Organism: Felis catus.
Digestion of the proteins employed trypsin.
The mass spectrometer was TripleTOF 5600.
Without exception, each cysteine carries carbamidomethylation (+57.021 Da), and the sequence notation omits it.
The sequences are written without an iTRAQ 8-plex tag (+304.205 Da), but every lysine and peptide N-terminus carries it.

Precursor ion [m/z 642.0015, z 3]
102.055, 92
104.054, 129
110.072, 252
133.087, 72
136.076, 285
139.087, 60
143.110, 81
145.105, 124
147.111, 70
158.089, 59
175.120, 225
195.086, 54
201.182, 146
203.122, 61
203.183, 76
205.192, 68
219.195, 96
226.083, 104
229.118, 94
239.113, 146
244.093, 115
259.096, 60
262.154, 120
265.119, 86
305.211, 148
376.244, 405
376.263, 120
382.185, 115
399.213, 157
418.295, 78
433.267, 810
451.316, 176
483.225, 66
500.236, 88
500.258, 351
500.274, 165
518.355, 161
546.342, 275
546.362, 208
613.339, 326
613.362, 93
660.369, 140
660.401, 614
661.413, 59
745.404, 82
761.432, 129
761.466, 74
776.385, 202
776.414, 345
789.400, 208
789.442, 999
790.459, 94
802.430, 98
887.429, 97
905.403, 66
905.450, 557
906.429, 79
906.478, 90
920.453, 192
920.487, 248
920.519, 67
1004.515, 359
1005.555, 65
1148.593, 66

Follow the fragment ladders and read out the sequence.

Charge 3+ and m/z 642.0015 put the neutral mass of the precursor at 1922.983 Da.

y ions in order from the C-terminus, measured from water plus a proton (19.018):
y1 175.120: +156.102 = R
y2 262.154: +87.034 = S
y3 399.213: +137.059 = H
y4 500.258: +101.045 = T
y5 613.339: +113.081 = L/I
y6 776.414: +163.075 = Y
y7 905.450: +129.036 = E
y8 1004.515: +99.065 = V
Step from the last y ion to MH+: 919.47 = an unresolved gap

From a start of one proton (1.007), the b ions read from the N-terminal end:
b1 376.244: +375.237 = A with the terminal +304.21
b2 433.267: +57.023 = G
b3 546.362: +113.095 = L/I
b4 660.401: +114.039 = N
b5 789.442: +129.041 = E
b6 920.487: +131.045 = M
b8 1148.593: +228.106 = a gap that may be D + L/I, or E + V, or M + P (this step gives no order)

With a calculated mass of 1922.983 Da, AGLNEMVEYITHSR is the matched peptide. Caveat: nothing in these steps tells L from I.

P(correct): 0.99
Annotated peaks: 175.120 = y1; 262.154 = y2; 399.213 = y3; 500.258 = y4; 613.339 = y5; 776.414 = y6; 905.450 = y7; 1004.515 = y8; 376.244 = b1; 433.267 = b2; 546.362 = b3; 660.401 = b4; 789.442 = b5; 920.487 = b6; 1148.593 = b8; 382.185 = y3-NH3; 483.225 = y4-NH3; 887.429 = y7-H2O; 518.355 = a3; 226.083 = NE-H2O internal; 229.118 = VE internal; 239.113 = TH internal; 244.093 = NE internal; 102.055 = E immonium; 104.054 = M immonium; 110.072 = H immonium; 136.076 = Y immonium; 305.211 = tag ion